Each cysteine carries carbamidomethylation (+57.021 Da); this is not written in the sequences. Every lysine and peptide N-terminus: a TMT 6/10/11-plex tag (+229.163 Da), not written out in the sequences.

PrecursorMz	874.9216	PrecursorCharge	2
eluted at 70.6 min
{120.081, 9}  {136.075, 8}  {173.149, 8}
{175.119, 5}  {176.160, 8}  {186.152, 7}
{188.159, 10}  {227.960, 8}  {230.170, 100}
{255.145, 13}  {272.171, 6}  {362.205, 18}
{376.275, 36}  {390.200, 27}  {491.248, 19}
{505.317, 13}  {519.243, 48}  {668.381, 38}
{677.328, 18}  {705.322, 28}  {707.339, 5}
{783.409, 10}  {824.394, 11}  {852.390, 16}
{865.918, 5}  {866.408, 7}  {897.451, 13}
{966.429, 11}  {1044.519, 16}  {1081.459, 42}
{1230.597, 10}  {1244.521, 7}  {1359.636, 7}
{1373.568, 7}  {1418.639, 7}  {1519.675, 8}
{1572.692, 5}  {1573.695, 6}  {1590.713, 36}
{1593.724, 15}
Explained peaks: y1 +K at 376.275 | y2 +E at 505.317 | y3 +Y at 668.381 | y4 +D at 783.409 | y5 +N at 897.451 | y6 +F at 1044.519 | y7 +W at 1230.597 | y8 +E at 1359.636 | b1 +C at 390.200 | b2 +E at 519.243 | b3 +W at 705.322 | b4 +F at 852.390 | b5 +N at 966.429 | b6 +D at 1081.459 | b7 +Y at 1244.521 | b8 +E at 1373.568 | a1 at 362.205 | a2 at 491.248 | a3 at 677.328 | a4 at 824.394 | prec-H2O^2+ at 865.918 | prec-NH3^2+ at 866.408 | F immonium at 120.081 | Y immonium at 136.075 | whole tag at 230.170
Proposed sequence: CEWFNDYEK - 99%
PTMs: only the fixed ones
Molecular formula: C74[13C]8H115N15[15N]2O23S
Calculated monoisotopic mass: 1747.8282 Da
Intensity explained: 78%
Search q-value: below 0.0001
Protein match: Miniature (m, Q9VYU8)
Location: 141-149
Protein's organism: Drosophila melanogaster
Neutral mass: 1747.829 Da
Residues whose order the peaks leave open: none

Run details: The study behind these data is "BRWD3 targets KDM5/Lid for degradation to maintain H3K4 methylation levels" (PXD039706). Sample species: Drosophila melanogaster. Experimental condition: material: embryos; time: 18-24 h after egg laying; extract: anti-HA immunoprecipitation; mixed conditions: BRWD3-HA IP and Oregon-R control IP, 3 replicates each. Protease: trypsin. Spectra from Orbitrap Fusion, fragmentation method HCD.